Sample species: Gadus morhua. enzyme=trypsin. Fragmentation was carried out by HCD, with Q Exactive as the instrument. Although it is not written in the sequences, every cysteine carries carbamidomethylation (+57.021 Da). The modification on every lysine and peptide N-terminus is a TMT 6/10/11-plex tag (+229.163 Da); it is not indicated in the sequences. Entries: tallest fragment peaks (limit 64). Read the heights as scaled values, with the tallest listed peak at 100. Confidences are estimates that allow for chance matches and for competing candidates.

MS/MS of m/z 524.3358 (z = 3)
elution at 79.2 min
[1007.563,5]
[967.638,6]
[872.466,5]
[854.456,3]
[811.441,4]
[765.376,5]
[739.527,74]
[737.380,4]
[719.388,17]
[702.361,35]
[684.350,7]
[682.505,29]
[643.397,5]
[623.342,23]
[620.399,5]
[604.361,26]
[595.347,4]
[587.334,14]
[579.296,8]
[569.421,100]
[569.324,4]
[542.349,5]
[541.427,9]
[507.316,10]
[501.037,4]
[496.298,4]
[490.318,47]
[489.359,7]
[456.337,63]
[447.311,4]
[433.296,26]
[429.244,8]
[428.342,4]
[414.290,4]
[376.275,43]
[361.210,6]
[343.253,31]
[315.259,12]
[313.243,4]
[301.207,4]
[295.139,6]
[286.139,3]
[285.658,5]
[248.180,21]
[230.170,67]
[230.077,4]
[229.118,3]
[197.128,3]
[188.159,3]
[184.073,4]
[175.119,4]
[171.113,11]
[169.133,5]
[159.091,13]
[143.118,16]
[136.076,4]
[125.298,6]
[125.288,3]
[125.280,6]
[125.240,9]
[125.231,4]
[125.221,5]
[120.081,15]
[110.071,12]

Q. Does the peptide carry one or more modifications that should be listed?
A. No reportable modification.

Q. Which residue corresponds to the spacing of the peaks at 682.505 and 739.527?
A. The peaks are 57.022 apart, matching glycine (G) with residue mass 57.021.

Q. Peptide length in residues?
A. 11 residues.

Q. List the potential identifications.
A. ILLLGLDNGGK
Est. probability: 99%

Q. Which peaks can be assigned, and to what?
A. int LG-CO 143.118, int LG 171.113, int LD 229.118, int DN 230.077, whole tag 230.170, int GLD 286.139, a1 315.259, b1 343.253, y1 376.275, a2 428.342, y2 433.296, b2 456.337, y3 490.318, a3 541.427, b3 569.421, y4-NH3 587.334, y4 604.361, b4 682.505, y5-NH3 702.361, y5 719.388, b5 739.527, y7-NH3 872.466, b7 967.638